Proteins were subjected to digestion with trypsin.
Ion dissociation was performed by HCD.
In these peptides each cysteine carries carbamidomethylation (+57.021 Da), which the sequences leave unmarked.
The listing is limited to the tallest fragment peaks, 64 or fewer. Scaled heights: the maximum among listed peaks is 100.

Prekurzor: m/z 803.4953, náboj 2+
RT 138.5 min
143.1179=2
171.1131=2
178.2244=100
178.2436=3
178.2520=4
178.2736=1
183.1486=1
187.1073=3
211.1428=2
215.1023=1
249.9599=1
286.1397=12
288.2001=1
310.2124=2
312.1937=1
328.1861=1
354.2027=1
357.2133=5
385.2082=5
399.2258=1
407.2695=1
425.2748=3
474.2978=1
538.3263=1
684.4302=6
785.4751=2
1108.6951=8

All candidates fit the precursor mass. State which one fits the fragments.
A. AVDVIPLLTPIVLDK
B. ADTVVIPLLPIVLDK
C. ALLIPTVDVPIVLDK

AVDVIPLLTPIVLDK, listed as A.

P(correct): 0.99
Peak identities:
mz,ion
143.1179,a2
171.1131,b2
286.1397,b3
310.2124,int VIP
312.1937,int LTP
328.1861,int DVI
357.2133,y3-H2O
385.2082,b4
425.2748,int PLLT
474.2978,y4
538.3263,int PIVLD
684.4302,y6
785.4751,y7
1108.6951,y10